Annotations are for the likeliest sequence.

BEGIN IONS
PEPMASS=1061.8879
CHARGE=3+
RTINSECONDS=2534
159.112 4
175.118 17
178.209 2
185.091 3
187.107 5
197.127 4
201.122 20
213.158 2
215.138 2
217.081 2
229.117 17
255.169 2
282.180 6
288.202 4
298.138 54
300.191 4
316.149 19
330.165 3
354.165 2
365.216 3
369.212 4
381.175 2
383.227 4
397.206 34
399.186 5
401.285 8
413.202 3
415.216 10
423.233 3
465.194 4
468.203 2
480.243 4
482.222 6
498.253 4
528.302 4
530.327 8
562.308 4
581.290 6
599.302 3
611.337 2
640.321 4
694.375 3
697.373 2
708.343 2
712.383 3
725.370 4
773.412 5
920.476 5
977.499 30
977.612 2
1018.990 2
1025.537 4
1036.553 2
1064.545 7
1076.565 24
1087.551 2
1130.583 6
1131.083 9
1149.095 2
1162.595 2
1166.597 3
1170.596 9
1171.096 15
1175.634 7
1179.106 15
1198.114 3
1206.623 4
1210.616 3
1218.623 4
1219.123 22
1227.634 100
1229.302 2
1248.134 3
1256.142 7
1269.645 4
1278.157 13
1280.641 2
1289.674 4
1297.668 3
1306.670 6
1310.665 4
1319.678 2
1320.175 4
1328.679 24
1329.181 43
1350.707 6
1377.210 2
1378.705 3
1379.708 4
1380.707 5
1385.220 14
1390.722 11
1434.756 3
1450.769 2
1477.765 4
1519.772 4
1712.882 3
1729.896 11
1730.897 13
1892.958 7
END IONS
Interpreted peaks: 159.11 is int(SV-CO); 175.12 is y_1; 187.11 is int(SV); 197.13 is int(IT-H2O); 201.12 is a_2; 213.16 is int(VI); 215.14 is int(IT); 229.12 is b_2; 282.18 is int(LSV-H2O); 288.20 is y_2; 298.14 is b_3-H2O; 300.19 is int(LSV); 316.15 is b_3; 397.21 is b_4-H2O; 401.29 is y_3; 415.22 is b_4; 480.24 is y_8-H2O 2+; 528.30 is b_5; 530.33 is y_4; 562.31 is int(PPPNR); 611.34 is b_6-H2O; 712.38 is b_7-H2O; 725.37 is int(PPPNRY); 773.41 is y_6; 920.48 is y_7; 977.50 is y_8; 1076.57 is y_9; 1130.58 is y_19 2+; 1131.08 is y_19 2+ iso1; 1170.60 is y_20-NH3 2+; 1171.10 is y_20-NH3 2+ iso1; 1175.63 is y_10; 1179.11 is y_20 2+; 1218.62 is y_21-H2O 2+; 1219.12 is y_21-NH3 2+; 1227.63 is y_21 2+; 1269.65 is y_22-NH3 2+; 1278.16 is y_22 2+; 1289.67 is y_11; 1319.68 is y_23-H2O 2+; 1320.18 is y_23-NH3 2+; 1328.68 is y_23 2+; 1329.18 is y_23 2+ iso1; 1385.22 is y_24 2+; 1390.72 is y_12; 1434.76 is y_25 2+; 1519.77 is y_13; 1712.88 is y_15-NH3; 1729.90 is y_15; 1730.90 is y_15 iso1; 1892.96 is y_16
Candidates:
#1 DLSVITTPPPNRYPIETNVVGFNEEIIR 99%
Chemical formula: C143H227N37O45
Calculated mass: 3182.6612 Da
Error: -6.1 ppm
Source protein: Transcription-repair-coupling factor (mfd, A5FKM8)
Protein's organism: Flavobacterium johnsoniae
Observed mass: 3182.642 Da

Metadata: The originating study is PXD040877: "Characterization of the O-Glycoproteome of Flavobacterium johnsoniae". In terms of species, the sample is from Flavobacterium johnsoniae UW101. Digestion of the proteins employed trypsin. The data come from Orbitrap Fusion Lumos.